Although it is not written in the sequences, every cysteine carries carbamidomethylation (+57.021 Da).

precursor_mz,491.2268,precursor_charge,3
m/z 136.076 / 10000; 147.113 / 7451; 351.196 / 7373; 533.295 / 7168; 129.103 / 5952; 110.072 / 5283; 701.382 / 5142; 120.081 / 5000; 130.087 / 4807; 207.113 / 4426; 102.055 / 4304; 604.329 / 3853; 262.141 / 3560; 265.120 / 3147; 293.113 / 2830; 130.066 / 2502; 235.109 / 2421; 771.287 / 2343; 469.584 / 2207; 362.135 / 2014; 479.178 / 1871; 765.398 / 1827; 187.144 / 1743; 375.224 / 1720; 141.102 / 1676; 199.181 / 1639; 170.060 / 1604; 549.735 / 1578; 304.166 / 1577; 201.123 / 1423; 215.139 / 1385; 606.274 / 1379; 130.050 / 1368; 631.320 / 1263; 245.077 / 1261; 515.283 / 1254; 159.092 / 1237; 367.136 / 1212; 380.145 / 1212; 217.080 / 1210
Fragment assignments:
m/z 147.11: y1
m/z 262.14: y2
m/z 375.22: y3
m/z 533.30: y5
m/z 604.33: y6
m/z 701.38: y7
m/z 351.20: y7++
m/z 293.11: b2
m/z 380.15: b3
m/z 771.29: b6
m/z 129.10: y1-H2O
m/z 130.09: y1-NH3
m/z 515.28: y5-H2O
m/z 362.14: b3-H2O
m/z 265.12: a2
m/z 187.14: internal TI-CO
m/z 207.11: internal SF-CO
m/z 215.14: internal TI
m/z 217.08: internal ES
m/z 235.11: internal SF
m/z 245.08: internal ED
m/z 479.18: internal SFED
m/z 102.06: imm E
m/z 120.08: imm F
m/z 136.08: imm Y
Putative peptide: YESFEDPAGTIDK, 99%
PTMs: none | Theoretical neutral mass: 1470.6515 Da | Cleavages seen: 8 of 12 | Precursor neutral mass: 1470.659 Da | Residues the ladder does not order: Y1-E2, F4-D6, G9-T10

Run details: Biological source: Homo sapiens. The sample: material: colorectal tissue, microdissected cells (FFPE); clinical group: adenoma. The sample was digested using trypsin. The technique used to fragment the peptides was HCD.